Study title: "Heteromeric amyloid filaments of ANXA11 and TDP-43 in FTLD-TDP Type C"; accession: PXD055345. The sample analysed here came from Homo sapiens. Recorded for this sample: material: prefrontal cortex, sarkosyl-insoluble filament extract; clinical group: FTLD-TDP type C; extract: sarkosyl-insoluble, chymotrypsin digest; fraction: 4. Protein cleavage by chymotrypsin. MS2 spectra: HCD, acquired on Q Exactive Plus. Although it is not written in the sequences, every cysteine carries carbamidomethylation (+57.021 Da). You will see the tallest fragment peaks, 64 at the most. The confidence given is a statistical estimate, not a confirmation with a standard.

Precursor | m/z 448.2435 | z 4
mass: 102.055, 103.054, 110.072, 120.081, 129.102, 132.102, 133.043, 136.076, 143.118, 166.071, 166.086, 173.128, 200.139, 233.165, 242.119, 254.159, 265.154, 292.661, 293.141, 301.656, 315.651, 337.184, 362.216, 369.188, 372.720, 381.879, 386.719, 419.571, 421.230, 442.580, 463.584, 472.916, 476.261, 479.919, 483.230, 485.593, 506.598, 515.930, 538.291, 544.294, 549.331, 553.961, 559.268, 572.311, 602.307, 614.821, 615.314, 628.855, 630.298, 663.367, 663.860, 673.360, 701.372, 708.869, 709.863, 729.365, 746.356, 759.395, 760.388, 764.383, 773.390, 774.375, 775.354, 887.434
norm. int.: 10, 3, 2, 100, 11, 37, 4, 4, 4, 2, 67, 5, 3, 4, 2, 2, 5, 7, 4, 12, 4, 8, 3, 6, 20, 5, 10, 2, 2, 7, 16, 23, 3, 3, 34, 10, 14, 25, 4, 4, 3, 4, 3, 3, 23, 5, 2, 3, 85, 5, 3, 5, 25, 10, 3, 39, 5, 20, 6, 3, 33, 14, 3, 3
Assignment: RTSKEAVSQRLCELL
Assignment confidence: 99%
Molecular formula: C74H132N24O25S
Monoisotopic mass: 1788.9516 Da
Precursor mass error: -3.7 ppm
Explained intensity: 24%
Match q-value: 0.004
Source protein: AP-2 complex subunit alpha-2 (AP2A2, O94973)
Peaks accounted for:
y1	132.102
b6	673.360
b6++	337.184
b7++	386.719
b10++	572.311
b10+++	381.879
b11++	628.855
b11+++	419.571
b12++	708.869
b12+++	472.916
b13++	773.390
b13+++	515.930
b5-H2O++	292.661
b8-H2O++	421.230
b13-H2O++	764.383
int(RLCE)	559.268
imm E	102.055
imm C(cam)	133.043
Looks chimeric with: RPDNFVF (2+), giving y1 166.086, b2 254.159, y2 265.154, b3 369.188, b4 483.230, b5 630.298, b6 729.365